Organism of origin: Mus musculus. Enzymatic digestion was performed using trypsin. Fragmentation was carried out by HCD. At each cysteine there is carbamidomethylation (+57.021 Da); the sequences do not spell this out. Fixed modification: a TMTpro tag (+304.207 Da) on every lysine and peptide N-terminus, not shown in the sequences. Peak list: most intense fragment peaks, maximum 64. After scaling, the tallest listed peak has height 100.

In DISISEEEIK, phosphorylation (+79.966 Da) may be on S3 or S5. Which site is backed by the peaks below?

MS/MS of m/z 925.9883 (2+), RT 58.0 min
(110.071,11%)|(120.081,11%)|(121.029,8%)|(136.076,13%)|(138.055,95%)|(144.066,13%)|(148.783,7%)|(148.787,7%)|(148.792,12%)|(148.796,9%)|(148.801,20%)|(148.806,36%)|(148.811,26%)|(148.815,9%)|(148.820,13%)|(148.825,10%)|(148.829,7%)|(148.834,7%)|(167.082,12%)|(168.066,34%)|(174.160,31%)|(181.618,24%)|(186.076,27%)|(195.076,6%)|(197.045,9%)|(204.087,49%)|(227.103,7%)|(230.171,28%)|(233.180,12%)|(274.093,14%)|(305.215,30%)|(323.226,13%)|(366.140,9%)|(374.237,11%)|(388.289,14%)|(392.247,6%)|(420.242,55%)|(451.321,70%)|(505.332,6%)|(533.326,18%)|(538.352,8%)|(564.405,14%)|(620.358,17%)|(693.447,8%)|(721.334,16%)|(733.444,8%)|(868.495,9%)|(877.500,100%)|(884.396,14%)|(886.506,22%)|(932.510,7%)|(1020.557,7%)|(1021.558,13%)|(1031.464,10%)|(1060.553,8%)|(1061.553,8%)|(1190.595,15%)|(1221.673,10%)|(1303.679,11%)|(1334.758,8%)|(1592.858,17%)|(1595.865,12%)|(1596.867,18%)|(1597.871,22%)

The fragment evidence, b3 at 620.358 and b4 at 733.444, agrees with S5 but not with S3. The site is S5, that is, DISIS(+79.97)EEEIK.

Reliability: high
Peak labels:
| m/z | ion |
|---|---|
| 305.215 | whole tag |
| 392.247 | a1 |
| 420.242 | b1 |
| 451.321 | y1 |
| 505.332 | a2 |
| 533.326 | b2 |
| 564.405 | y2 |
| 620.358 | b3 |
| 693.447 | y3 |
| 733.444 | b4 |
| 1020.557 | y6-H3PO4 |
| 1060.553 | b7-H3PO4 |
| 1061.553 | b7-H3PO4 iso1 |